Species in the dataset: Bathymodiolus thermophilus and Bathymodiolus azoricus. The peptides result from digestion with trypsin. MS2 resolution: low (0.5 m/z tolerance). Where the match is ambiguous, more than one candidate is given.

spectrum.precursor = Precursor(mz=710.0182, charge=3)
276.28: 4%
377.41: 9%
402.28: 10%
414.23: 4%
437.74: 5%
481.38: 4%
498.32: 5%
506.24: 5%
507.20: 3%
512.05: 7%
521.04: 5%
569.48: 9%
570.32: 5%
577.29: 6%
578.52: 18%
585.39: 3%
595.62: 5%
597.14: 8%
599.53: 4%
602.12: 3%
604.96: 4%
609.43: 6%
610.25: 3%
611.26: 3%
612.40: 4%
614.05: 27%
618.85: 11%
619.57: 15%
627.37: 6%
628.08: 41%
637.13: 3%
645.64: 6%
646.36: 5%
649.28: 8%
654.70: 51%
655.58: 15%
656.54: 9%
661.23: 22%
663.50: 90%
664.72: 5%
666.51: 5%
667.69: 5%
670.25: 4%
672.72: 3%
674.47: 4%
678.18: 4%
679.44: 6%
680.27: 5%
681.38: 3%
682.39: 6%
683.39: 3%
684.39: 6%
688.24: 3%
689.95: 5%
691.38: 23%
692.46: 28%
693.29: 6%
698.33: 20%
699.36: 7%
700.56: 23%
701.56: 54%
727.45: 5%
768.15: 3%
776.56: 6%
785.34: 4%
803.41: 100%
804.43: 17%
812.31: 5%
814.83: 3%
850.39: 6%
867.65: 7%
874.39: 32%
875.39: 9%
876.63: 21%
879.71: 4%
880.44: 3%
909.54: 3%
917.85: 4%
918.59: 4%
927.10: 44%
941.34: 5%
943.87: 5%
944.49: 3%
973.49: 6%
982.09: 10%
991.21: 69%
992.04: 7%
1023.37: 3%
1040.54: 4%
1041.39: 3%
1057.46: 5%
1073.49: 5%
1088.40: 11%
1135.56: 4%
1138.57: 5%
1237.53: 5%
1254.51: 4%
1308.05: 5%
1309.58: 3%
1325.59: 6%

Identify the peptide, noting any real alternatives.
QLQEQKDAVDVAPEAETKE 0.99

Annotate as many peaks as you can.
276.28 (y2) | 377.41 (y3) | 402.28 (y7^2) | 506.24 (y4) | 569.48 (b10-H2O^2) | 577.29 (y5) | 578.52 (b10^2) | 618.85 (b11-H2O^2) | 627.37 (b5) | 628.08 (b11^2) | 654.70 (b12-H2O^2 or b12-NH3^2) | 661.23 (b18^3) | 663.50 (b12^2) | 803.41 (y7) | 804.43 (y7 13C) | 874.39 (y8) | 875.39 (y8 13C) | 876.63 (b16^2) | 927.10 (b17^2) | 941.34 (b8) | 973.49 (y9) | 982.09 (b18-H2O^2) | 991.21 (b18^2) | 1040.54 (b9) | 1088.40 (y10) | 1254.51 (b11) | 1325.59 (b12)

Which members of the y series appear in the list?
y2, y3, y4, y5, y7, y8, y9 and y10.

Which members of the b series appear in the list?
b5, b8, b9, b10, b11, b12, b16, b17 and b18.